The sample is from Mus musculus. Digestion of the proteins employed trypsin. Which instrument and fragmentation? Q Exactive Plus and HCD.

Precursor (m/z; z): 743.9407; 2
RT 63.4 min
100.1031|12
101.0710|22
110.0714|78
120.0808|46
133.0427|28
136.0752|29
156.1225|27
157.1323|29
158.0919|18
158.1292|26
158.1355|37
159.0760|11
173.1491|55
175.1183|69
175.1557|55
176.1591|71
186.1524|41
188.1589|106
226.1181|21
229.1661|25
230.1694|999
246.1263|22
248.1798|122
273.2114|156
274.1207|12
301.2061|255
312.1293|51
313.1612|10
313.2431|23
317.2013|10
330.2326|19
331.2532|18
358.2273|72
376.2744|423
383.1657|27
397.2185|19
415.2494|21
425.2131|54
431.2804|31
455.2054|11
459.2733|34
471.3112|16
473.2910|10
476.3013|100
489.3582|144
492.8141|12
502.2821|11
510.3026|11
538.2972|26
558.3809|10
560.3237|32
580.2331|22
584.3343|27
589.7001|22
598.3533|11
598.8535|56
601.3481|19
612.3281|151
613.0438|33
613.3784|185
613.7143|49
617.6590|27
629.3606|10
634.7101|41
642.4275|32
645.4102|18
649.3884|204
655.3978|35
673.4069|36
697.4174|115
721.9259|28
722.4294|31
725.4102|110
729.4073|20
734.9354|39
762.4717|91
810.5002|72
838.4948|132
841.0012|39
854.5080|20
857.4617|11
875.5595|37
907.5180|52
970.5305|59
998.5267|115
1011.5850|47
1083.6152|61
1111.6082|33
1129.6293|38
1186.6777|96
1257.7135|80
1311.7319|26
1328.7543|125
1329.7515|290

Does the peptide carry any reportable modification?
Yes - a TMT 6/10/11-plex tag on the N-terminus, oxidation on H4, carbamidomethylation on C7 and a TMT 6/10/11-plex tag on K9.

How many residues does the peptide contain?
9 residues.

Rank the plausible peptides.
[+229.1629]-AGTH[+15.9949]ILC[+57.0215]IK[+229.1629]
Assignment confidence: 90%
Competing matches: none

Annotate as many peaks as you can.
mz,ion
110.0714,immonium H
133.0427,immonium C(cam)
230.1694,whole tag
273.2114,a1
301.2061,b1
312.1293,int GTH[+15.9949]
330.2326,a2
358.2273,b2
376.2744,y1
425.2131,int GTH[+15.9949]I
431.2804,a3
459.2733,b3
489.3582,y2
584.3343,a4
612.3281,b4
649.3884,y3
697.4174,a5
725.4102,b5
734.9354,prec-H2O^2+
762.4717,y4
810.5002,a6
838.4948,b6
875.5595,y5
970.5305,a7
998.5267,b7
1011.5850,y6-NH3
1083.6152,a8
1111.6082,b8
1186.6777,y8

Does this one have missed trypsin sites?
No.

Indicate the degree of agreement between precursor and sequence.
Error -5.0 ppm vs. calculated m/z 743.9444.

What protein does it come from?
Pyruvate carboxylase, mitochondrial (Pc, Q05920), residues 733 to 741; the same sequence is also encoded elsewhere (other genes: 1).

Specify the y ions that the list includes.
y1, y2, y3, y4, y5 and y8.